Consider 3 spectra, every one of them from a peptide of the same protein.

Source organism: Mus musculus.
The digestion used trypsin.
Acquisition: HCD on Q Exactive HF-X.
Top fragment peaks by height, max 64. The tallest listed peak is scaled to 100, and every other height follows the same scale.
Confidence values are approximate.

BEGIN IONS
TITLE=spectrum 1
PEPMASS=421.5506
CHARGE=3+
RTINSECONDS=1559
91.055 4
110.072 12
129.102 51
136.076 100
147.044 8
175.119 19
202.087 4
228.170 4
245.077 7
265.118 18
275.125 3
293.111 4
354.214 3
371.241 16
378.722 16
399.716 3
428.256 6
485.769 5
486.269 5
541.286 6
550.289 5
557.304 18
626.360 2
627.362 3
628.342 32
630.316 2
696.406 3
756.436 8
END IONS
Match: YEDVKAGEPVR
P(correct): 0.99
What each peak is: 136.076 immonium Y, 175.119 y1, 228.170 int. VK, 245.077 int. ED, 265.118 a2, 293.111 b2, 354.214 y3-17, 371.241 y3, 378.722 y7^2, 428.256 y8^2, 485.769 y9^2, 486.269 y9^2 isotope, 541.286 y10-18^2, 550.289 y10^2, 557.304 y5, 628.342 y6, 756.436 y7

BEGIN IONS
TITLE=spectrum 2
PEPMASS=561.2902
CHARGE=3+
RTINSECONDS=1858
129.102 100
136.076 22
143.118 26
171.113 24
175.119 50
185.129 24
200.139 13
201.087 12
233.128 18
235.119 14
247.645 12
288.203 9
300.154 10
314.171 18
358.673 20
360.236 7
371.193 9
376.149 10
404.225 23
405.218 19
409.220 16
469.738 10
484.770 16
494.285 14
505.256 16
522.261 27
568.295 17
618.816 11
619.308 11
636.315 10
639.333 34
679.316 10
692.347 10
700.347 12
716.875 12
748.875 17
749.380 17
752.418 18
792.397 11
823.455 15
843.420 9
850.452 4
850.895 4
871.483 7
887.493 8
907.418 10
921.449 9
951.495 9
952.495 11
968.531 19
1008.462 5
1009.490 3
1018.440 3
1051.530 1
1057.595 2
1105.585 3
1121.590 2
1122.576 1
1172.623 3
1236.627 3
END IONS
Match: GKPYDGITTIKEM[Oxidation]GR
P(correct): 0.99
What each peak is: 136.076 immonium Y, 175.119 y1, 618.816 y11^2, 636.315 y5, 700.347 y12^2, 716.875 y13-64^2, 748.875 y13^2, 749.380 y13^2 isotope, 850.452 y7, 887.493 y8-64, 951.495 y8, 952.495 y8 isotope, 1057.595 y10-64, 1121.590 y10, 1172.623 y11-64, 1236.627 y11

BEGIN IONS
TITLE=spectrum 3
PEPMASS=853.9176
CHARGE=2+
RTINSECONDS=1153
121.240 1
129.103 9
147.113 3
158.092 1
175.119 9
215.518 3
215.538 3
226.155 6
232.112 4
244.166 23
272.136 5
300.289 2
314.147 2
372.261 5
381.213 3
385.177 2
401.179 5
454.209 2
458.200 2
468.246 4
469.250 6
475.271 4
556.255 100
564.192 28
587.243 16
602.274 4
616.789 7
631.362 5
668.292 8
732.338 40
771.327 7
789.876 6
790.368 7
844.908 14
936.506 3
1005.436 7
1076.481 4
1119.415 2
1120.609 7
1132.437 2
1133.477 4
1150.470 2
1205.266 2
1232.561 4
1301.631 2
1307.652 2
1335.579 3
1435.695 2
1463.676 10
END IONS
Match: RDEGEPSPHAGVCKPK
P(correct): 0.99
What each peak is: 129.103 y1-18, 147.113 y1, 226.155 y2-18, 232.112 int. CK, 244.166 y2, 272.136 b2, 372.261 y3, 401.179 b3, 458.200 b4, 475.271 y4, 587.243 b5, 616.789 b12^2, 631.362 y6, 668.292 b13^2, 732.338 b14^2, 771.327 b7, 844.908 p-18^2, 936.506 y9, 1005.436 b9, 1076.481 b10, 1120.609 y11, 1232.561 b12, 1335.579 b13, 1435.695 y14, 1463.676 b14

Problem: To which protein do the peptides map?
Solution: Nuclear receptor corepressor 1 (Ncor1, Q60974).